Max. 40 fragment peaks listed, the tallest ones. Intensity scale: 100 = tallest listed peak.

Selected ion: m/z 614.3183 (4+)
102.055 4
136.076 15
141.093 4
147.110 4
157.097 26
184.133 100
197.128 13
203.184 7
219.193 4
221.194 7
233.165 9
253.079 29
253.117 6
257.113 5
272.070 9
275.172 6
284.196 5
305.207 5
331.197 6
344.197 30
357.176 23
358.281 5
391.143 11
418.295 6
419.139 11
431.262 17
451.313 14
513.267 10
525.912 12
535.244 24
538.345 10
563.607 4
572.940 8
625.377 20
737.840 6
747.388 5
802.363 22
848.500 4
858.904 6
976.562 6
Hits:
* [+304.2054]-GQQEVLQEYGELISSK[+304.2054] and a calcium ion in place of two protons (+37.947 Da), position not fixed by the fragments 40%
Peak identities: 102.055 is E immonium; 136.076 is Y immonium; 451.313 is y1; 538.345 is y2; 625.377 is y3; 747.388 is b4

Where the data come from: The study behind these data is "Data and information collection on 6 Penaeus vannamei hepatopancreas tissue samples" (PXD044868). Sample from Penaeus vannamei. The sample: material: hepatopancreas; treatment: white spot syndrome virus infection; time: 12 h post infection. Proteins were subjected to digestion with trypsin. Analysis was carried out on Q Exactive HF.